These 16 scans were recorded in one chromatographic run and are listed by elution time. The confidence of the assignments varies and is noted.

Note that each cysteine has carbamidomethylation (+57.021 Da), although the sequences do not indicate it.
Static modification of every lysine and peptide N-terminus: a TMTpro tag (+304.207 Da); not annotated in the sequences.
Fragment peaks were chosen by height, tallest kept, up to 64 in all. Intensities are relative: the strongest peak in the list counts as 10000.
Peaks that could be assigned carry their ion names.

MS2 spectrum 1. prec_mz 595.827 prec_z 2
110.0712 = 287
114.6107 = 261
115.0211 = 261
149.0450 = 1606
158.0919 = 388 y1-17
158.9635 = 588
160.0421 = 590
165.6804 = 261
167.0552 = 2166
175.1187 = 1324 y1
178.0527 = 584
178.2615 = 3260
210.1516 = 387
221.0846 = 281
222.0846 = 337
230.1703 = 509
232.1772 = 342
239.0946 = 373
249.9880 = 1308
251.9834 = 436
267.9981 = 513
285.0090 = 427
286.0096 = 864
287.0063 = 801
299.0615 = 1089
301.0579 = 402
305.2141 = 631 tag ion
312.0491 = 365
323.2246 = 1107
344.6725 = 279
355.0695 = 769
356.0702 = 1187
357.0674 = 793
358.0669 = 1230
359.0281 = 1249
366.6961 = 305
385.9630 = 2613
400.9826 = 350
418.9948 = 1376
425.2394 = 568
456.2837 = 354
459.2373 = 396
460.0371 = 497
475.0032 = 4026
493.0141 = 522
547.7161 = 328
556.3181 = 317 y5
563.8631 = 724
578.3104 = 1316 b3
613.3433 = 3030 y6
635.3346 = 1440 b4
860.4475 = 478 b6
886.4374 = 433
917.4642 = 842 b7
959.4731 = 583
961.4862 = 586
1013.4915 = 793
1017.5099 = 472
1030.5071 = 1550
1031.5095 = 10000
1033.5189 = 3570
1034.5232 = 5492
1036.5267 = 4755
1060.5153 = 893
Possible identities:
1) GSEGPQGVR, good, 90%
Mods: only the fixed ones
Theoretical neutral mass: 1189.6376 Da
Intensity explained: 13%
Bonds covered: 5 of 8
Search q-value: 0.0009
Protein: Collagen alpha-1(I) chain (Col1a1, P11087)
Position in protein: 351-359
Observed mass: 1189.639 Da
Residues the ladder does not order: G1-E3, P5-Q6

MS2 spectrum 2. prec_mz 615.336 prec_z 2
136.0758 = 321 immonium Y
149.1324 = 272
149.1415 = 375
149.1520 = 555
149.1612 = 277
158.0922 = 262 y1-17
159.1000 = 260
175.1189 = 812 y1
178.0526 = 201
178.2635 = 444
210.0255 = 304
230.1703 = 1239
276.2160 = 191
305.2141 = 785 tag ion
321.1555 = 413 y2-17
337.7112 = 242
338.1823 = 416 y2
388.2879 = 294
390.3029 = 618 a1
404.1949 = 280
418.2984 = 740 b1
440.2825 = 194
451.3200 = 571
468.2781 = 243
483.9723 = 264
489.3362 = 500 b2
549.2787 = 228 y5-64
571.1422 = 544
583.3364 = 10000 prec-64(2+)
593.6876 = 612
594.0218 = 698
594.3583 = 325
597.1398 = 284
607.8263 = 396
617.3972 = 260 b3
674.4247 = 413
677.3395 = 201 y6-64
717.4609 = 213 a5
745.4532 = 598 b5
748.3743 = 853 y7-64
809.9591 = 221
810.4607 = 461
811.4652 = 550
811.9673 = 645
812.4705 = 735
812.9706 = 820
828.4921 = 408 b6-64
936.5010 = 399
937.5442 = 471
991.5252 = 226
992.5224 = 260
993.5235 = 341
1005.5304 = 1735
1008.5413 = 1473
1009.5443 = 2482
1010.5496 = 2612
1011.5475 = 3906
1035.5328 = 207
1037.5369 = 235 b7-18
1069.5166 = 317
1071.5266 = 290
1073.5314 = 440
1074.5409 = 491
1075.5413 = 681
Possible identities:
1) IAQGAM[+15.9949]YR, good, 90%
Mods: oxidation on M6
Theoretical neutral mass: 1228.6559 Da
Intensity explained: 38%
Bonds covered: 6 of 7
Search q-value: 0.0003
Observed mass: 1228.657 Da
Residues the ladder does not order: G4-A5

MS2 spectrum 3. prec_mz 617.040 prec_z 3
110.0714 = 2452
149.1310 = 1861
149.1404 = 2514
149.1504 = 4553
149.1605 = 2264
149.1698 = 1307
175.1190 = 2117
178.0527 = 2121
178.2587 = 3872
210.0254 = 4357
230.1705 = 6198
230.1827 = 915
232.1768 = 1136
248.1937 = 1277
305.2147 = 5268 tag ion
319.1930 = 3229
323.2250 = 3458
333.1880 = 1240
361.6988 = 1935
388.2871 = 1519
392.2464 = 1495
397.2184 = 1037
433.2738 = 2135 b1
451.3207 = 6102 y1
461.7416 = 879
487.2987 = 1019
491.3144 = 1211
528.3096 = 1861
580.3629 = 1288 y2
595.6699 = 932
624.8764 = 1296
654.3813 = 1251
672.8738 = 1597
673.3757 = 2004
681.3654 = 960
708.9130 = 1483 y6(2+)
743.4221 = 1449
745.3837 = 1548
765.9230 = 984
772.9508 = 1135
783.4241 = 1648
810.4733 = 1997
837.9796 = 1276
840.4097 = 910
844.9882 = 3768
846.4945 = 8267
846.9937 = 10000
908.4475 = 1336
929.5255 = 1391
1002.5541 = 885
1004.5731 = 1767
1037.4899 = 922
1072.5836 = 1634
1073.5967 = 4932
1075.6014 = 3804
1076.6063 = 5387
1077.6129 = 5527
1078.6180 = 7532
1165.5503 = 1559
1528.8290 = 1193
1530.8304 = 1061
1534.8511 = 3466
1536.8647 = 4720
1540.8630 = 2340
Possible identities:
1) QQFKEEK, good, 90%
Mods: only the fixed ones
Theoretical neutral mass: 1848.0927 Da
Intensity explained: 10%
Bonds covered: 3 of 6
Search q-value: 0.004
Protein: Integrin alpha-7 (Itga7, Q61738)
Position in protein: 1131-1137
Observed mass: 1848.098 Da
Residues the ladder does not order: Q2-E5

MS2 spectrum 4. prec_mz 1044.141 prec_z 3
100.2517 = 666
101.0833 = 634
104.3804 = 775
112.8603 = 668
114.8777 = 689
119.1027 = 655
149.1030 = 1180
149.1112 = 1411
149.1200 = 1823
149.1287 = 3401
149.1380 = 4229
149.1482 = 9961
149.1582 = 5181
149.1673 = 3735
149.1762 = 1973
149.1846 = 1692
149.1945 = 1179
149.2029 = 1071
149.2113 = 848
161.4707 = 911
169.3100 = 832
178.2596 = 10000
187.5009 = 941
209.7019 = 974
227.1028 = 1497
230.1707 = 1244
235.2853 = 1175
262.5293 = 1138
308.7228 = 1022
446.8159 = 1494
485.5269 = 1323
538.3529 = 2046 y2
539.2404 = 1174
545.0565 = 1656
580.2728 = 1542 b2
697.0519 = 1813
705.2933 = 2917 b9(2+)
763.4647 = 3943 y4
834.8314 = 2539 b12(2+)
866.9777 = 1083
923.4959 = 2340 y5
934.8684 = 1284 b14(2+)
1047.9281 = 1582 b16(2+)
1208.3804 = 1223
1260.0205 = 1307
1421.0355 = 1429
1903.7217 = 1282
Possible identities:
1) CDGERDCPDGSDEAPEICPQSK, good, 90%
Mods: only the fixed ones
Theoretical neutral mass: 3129.3935 Da
Intensity explained: 19%
Bonds covered: 8 of 21
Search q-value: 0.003
Protein: Prolow-density lipoprotein receptor-related protein 1 (Lrp1, Q91ZX7)
Position in protein: 48-69
Observed mass: 3129.401 Da
Residues the ladder does not order: C1-D2, G3-D9, G10-D12, E13-A14, P15-E16, P19-Q20, S21-K22

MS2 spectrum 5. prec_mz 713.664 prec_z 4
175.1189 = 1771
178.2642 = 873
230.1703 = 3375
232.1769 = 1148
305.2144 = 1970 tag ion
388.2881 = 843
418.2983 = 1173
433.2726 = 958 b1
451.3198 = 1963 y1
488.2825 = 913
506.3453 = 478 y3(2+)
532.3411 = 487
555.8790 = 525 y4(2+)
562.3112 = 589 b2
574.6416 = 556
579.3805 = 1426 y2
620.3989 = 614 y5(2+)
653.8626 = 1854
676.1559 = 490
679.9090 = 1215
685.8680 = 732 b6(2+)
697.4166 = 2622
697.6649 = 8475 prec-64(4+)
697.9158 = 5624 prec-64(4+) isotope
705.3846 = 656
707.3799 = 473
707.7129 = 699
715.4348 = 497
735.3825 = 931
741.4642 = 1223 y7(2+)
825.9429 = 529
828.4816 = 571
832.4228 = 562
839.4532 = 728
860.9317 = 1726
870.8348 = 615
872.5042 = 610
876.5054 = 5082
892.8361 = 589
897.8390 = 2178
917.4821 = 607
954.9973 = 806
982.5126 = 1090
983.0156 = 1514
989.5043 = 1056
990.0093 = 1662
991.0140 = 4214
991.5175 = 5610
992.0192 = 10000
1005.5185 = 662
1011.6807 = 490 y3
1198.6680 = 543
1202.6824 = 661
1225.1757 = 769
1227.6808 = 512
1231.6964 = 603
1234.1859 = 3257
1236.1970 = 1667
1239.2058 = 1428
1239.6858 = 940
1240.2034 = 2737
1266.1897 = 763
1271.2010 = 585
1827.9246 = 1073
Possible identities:
1) QEM[+15.9949]NKDLEEVKQK, good, 90%
Mods: oxidation on M3
Theoretical neutral mass: 2850.6267 Da
Intensity explained: 25%
Bonds covered: 8 of 12
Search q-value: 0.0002
Protein: Apolipoprotein A-I (Apoa1, Q00623)
Position in protein: 107-119
Observed mass: 2850.627 Da
Residues the ladder does not order: M3-D6, L7-E8

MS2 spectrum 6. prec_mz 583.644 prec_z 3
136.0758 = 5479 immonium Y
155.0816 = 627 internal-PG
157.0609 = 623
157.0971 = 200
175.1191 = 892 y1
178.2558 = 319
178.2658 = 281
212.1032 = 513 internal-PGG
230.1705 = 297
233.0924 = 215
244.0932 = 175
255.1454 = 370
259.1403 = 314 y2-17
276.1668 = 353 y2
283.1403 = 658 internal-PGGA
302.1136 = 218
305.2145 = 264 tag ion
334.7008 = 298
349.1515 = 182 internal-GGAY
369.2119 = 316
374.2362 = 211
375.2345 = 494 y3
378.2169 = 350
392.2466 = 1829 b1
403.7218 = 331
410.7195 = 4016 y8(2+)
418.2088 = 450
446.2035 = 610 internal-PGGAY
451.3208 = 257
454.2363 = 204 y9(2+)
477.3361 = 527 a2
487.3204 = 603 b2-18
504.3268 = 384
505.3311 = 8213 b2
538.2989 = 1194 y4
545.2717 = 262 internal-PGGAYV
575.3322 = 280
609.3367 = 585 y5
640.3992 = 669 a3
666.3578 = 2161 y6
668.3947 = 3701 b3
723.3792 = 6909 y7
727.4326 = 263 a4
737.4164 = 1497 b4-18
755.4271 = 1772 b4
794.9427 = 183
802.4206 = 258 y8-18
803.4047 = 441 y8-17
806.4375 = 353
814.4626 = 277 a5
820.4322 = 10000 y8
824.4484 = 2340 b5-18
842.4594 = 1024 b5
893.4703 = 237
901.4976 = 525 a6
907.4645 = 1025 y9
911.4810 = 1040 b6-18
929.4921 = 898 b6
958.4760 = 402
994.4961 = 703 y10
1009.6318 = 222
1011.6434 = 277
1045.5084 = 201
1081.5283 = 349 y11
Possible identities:
1) SLYSSSPGGAYVTR, firm, 99%
Mods: only the fixed ones
Theoretical neutral mass: 1747.9066 Da
Intensity explained: 90%
Bonds covered: 13 of 13
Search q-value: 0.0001
Protein: Vimentin (Vim, P20152)
Position in protein: 51-64
Observed mass: 1747.910 Da
Residues the ladder does not order: none

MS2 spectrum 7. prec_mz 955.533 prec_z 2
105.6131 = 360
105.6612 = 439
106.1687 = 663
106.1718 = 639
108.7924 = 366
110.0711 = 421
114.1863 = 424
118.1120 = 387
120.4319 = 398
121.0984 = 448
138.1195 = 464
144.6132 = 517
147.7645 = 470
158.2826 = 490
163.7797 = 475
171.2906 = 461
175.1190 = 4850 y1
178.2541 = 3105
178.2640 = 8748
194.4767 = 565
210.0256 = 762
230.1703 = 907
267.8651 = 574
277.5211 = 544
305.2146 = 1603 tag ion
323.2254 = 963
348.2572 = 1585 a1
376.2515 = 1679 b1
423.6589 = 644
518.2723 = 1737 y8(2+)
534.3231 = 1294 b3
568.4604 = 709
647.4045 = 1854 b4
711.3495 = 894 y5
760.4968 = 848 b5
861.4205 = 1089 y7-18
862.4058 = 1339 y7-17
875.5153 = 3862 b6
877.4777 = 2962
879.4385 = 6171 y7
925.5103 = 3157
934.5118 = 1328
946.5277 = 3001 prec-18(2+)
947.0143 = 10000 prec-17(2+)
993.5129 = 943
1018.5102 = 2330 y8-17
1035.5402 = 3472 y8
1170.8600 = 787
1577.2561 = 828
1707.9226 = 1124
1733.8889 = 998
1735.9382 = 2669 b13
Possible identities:
1) ASALIDRPAPYFER, good, 90%
Mods: only the fixed ones
Theoretical neutral mass: 1909.0382 Da
Intensity explained: 58%
Bonds covered: 8 of 13
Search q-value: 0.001
Observed mass: 1909.051 Da
Residues the ladder does not order: S2-A3, P8-A9, P10-E13

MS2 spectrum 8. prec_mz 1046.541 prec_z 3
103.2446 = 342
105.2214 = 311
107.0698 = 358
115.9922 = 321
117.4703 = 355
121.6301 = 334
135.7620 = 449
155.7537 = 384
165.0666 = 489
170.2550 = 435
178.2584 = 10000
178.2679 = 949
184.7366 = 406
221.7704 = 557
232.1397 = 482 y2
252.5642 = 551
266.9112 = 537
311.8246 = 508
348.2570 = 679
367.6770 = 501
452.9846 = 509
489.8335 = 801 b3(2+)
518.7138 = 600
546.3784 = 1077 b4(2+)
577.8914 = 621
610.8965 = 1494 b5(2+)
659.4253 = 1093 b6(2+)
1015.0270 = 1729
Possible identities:
1) KQLIEPVQYDEQGM[+15.9949]AFSTSEGR, tentative, 60%
2) something unlisted, tentative, 40%
Observed mass: 3136.601 Da

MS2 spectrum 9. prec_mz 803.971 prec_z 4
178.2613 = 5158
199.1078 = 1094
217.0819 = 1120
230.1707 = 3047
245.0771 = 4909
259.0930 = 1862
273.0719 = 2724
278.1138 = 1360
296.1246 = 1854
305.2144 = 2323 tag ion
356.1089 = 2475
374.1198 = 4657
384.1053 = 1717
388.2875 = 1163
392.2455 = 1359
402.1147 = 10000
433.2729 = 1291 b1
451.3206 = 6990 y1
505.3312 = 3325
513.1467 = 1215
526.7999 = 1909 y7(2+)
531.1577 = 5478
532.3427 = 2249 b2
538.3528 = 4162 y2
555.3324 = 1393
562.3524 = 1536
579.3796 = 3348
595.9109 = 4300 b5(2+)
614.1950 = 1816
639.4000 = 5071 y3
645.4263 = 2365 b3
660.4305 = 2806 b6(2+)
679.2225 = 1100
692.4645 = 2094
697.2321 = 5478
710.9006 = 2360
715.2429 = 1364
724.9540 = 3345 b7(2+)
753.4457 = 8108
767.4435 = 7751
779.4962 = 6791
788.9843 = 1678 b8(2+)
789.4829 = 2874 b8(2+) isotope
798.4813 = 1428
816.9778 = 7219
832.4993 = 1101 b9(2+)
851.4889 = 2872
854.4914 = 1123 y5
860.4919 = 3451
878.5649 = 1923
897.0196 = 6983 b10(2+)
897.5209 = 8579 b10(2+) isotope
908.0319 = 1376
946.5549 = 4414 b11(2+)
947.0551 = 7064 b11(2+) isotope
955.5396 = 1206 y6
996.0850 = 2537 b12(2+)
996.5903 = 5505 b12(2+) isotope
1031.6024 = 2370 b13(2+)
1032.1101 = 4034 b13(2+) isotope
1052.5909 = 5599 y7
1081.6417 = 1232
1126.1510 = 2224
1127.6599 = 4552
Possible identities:
1) QVLLKEEQSEVVAVPTSQTSK, firm, 99%
Mods: only the fixed ones
Theoretical neutral mass: 3211.8485 Da
Intensity explained: 43%
Bonds covered: 18 of 20
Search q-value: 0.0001
Protein: Titin (Ttn, A2ASS6)
Position in protein: 4002-4022
Observed mass: 3211.855 Da
Residues the ladder does not order: L4-K5, S17-Q18

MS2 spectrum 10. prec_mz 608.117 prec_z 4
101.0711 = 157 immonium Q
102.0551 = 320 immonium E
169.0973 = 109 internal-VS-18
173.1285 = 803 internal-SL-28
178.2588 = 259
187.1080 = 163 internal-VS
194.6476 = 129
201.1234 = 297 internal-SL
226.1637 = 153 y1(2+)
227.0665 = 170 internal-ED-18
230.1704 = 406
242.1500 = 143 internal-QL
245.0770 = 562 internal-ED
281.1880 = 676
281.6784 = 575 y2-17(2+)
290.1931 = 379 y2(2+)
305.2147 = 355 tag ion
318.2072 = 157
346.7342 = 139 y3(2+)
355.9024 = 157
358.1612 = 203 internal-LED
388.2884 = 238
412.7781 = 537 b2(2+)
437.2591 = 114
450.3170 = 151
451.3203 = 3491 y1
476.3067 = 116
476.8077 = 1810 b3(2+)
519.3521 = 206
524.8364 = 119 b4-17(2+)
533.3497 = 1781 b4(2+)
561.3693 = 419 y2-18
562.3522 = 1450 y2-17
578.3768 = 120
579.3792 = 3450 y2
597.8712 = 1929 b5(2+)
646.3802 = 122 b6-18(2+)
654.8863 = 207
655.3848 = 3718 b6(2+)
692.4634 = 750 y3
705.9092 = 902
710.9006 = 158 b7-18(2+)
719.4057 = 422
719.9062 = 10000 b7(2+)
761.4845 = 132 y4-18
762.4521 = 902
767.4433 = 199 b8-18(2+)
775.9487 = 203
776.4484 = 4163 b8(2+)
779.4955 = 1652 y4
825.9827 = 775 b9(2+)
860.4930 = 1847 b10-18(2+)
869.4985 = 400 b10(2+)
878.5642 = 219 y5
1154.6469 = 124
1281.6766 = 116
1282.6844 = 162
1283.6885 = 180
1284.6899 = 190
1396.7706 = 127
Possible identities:
1) SKQLEDELVSLQK, firm, 99%
Mods: only the fixed ones
Theoretical neutral mass: 2428.4359 Da
Intensity explained: 87%
Bonds covered: 11 of 12
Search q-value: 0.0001
Protein: Tropomyosin alpha-1 chain (Tpm1, P58771)
Position in protein: 36-48
Observed mass: 2428.439 Da
Residues the ladder does not order: S1-K2

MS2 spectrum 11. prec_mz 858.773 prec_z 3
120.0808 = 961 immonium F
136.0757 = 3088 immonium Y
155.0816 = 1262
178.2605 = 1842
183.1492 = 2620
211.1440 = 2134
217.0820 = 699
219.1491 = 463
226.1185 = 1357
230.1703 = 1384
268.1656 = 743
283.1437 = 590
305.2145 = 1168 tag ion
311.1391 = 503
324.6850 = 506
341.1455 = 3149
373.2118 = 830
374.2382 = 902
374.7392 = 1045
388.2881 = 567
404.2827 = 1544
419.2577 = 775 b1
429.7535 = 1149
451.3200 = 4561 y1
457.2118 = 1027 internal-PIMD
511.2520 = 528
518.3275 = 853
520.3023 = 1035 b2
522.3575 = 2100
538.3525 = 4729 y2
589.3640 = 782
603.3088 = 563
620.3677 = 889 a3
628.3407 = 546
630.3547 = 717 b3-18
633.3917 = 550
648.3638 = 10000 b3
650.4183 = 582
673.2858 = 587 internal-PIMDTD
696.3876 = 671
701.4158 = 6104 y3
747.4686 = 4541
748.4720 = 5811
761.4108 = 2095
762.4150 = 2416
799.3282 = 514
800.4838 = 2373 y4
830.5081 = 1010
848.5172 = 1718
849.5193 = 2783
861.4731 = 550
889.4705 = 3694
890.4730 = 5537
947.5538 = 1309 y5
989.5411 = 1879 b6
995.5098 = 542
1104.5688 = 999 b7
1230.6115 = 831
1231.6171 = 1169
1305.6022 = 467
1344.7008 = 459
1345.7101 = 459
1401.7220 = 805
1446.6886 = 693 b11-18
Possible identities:
1) NTQPIMDTDGSYFVYSK, firm, 99%
Mods: only the fixed ones
Theoretical neutral mass: 2573.2969 Da
Intensity explained: 39%
Bonds covered: 10 of 16
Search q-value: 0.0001
Observed mass: 2573.297 Da
Residues the ladder does not order: P4-M6, T8-Y12
Probably mixed in: VNAGDQPGADLGPLITPQAK, 3+, precursor 857.49. Ions: 518.3275 b2 | 522.3575 y2 | 589.3640 b3 | 650.4183 y3 | 747.4686 y4 | 761.4108 b5 | 848.5172 y5 | 889.4705 b6

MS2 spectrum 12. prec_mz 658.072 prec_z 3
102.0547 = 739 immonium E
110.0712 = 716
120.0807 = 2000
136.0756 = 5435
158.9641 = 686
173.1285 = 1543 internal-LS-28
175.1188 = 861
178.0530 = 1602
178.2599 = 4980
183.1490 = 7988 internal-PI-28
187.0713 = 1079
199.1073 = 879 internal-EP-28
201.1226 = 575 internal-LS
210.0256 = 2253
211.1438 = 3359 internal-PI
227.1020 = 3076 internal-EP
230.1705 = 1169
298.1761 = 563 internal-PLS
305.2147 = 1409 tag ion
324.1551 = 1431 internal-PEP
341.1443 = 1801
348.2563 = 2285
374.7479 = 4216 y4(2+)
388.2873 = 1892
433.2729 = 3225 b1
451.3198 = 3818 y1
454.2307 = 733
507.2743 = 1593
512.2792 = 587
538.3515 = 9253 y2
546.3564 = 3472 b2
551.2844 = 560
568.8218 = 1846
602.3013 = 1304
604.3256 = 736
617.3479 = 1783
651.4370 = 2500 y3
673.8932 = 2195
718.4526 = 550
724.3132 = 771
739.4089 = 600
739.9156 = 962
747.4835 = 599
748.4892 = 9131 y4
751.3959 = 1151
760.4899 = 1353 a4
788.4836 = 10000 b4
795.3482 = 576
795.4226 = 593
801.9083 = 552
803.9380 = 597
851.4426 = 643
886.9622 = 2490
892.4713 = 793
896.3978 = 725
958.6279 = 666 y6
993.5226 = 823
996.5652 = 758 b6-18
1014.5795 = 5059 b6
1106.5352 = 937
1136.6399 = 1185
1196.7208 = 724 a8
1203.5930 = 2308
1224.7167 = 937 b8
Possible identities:
1) QLLEPEPIPLSK, firm, 99%
Mods: only the fixed ones
Theoretical neutral mass: 1971.1902 Da
Intensity explained: 58%
Bonds covered: 8 of 11
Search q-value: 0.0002
Protein: Oxysterol-binding protein-related protein 6 (Osbpl6, Q8BXR9)
Position in protein: 54-65
Observed mass: 1971.194 Da
Residues the ladder does not order: L3-E4, P5-E6, P7-I8

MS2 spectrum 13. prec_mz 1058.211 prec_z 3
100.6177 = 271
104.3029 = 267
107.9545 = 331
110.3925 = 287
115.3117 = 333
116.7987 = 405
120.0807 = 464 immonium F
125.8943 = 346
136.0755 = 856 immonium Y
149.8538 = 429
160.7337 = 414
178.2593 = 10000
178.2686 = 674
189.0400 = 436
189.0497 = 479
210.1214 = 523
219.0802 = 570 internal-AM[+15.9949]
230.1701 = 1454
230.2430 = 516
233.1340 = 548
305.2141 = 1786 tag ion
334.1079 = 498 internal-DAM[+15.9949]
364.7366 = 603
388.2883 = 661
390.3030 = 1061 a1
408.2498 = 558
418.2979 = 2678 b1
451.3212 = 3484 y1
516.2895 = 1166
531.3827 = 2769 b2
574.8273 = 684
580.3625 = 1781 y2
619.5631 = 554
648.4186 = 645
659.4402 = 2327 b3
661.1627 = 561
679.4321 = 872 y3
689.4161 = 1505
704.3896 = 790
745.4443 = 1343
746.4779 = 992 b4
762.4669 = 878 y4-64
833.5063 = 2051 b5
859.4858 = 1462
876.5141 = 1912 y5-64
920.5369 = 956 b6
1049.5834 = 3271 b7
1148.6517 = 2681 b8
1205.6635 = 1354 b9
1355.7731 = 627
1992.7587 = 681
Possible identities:
1) ILQSSSEVGYDAM[+15.9949]LGDFVNM[+15.9949]VEK, firm, 99%
Mods: oxidation on M13 and oxidation on M20
Theoretical neutral mass: 3171.5965 Da
Intensity explained: 53%
Bonds covered: 12 of 22
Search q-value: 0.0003
Protein: 60 kDa heat shock protein, mitochondrial (Hspd1, P63038)
Position in protein: 494-516
Observed mass: 3171.611 Da
Residues the ladder does not order: Y10-M20

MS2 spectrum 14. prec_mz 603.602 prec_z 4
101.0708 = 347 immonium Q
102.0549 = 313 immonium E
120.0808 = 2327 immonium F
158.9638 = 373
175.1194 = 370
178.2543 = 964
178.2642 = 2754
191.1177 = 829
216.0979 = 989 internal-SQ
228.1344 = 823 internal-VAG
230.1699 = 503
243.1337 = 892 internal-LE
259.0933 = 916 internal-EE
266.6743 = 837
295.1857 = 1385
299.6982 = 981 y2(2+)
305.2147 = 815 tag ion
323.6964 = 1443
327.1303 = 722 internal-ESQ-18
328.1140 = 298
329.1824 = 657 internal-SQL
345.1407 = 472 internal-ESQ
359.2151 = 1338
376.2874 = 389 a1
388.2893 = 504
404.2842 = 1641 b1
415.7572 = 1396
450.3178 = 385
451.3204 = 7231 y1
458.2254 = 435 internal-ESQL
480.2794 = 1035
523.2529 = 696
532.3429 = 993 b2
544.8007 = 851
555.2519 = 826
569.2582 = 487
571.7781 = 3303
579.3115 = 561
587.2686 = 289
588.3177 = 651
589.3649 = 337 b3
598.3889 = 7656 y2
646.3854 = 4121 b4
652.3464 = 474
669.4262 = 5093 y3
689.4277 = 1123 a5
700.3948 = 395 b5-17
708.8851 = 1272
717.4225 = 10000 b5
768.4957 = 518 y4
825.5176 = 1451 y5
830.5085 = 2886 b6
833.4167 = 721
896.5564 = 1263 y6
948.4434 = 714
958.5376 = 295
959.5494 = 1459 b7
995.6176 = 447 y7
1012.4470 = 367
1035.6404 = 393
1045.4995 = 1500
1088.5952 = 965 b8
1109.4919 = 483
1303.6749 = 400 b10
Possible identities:
1) VQGGALEESQLVAGVAFK, firm, 99%
Mods: only the fixed ones
Theoretical neutral mass: 2410.3717 Da
Intensity explained: 68%
Bonds covered: 16 of 17
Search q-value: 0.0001
Protein: T-complex protein 1 subunit eta (Cct7, P80313)
Position in protein: 200-217
Observed mass: 2410.379 Da
Residues the ladder does not order: S9-Q10

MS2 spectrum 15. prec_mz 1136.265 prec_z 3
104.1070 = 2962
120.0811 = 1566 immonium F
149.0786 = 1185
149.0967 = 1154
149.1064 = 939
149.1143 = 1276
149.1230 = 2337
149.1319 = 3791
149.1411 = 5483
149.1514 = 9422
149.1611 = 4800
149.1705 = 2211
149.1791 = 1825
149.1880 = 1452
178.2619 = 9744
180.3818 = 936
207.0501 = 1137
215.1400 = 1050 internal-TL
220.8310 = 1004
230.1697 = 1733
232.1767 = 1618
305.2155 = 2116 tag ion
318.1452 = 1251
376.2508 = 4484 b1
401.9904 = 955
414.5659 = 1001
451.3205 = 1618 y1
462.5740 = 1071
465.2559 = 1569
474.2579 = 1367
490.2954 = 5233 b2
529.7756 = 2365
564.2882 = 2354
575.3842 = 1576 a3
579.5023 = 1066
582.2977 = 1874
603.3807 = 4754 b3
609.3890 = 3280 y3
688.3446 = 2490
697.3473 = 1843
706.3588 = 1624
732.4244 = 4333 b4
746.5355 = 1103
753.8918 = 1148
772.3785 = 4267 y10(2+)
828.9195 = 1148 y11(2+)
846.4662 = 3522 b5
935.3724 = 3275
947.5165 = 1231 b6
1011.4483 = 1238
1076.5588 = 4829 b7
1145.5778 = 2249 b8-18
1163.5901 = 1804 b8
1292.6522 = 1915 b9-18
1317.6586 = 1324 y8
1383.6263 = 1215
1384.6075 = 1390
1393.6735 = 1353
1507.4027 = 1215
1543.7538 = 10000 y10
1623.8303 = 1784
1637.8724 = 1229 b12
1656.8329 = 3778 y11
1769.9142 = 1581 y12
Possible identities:
1) ANIENTESFTLLIIPECNRYDTGK, firm, 99%
Mods: only the fixed ones
Theoretical neutral mass: 3405.7736 Da
Intensity explained: 43%
Bonds covered: 14 of 23
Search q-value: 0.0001
Protein: Titin (Ttn, A2ASS6)
Position in protein: 22610-22633
Observed mass: 3405.773 Da
Residues the ladder does not order: F9-L12, P15-E16, C17-D21, T22-G23

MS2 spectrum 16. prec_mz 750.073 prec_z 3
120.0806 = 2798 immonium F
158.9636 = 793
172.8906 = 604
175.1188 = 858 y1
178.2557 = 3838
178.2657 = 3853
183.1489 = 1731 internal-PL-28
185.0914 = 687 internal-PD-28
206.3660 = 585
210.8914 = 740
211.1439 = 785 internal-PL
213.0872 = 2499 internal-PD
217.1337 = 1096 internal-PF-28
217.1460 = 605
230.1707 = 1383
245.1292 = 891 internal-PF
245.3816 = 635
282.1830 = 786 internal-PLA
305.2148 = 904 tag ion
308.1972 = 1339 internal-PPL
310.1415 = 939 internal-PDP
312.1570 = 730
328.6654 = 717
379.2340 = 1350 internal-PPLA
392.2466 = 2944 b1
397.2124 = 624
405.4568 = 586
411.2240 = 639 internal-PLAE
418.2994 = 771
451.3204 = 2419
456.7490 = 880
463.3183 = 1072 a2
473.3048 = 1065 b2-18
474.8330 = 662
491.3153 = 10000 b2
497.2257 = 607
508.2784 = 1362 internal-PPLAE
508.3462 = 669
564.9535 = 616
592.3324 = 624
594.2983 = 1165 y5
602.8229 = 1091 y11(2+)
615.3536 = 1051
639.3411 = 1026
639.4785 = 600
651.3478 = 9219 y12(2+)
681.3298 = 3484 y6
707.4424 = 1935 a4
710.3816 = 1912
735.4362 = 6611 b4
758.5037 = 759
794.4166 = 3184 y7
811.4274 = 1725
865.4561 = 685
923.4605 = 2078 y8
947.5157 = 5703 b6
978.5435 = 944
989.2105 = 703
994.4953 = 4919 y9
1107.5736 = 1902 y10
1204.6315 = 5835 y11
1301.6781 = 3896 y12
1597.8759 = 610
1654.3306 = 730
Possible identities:
1) SVPFPDPPLAEISFSNAR, firm, 99%
Mods: only the fixed ones
Theoretical neutral mass: 2247.1860 Da
Intensity explained: 72%
Bonds covered: 12 of 17
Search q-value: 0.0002
Protein: Nascent polypeptide-associated complex subunit alpha, muscle-specific form (Naca, P70670)
Position in protein: 647-664
Observed mass: 2247.197 Da
Residues the ladder does not order: P3-F4, P5-D6, F14-A17

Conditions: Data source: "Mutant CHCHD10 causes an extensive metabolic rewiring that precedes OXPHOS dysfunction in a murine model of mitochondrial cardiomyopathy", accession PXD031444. Source organism: Mus musculus. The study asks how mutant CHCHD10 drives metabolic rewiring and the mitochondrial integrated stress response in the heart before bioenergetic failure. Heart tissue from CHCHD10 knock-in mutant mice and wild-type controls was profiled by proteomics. Sample details: material: heart. Proteins were cut into peptides with trypsin. Instrument = Orbitrap Fusion Lumos; fragmentation = HCD.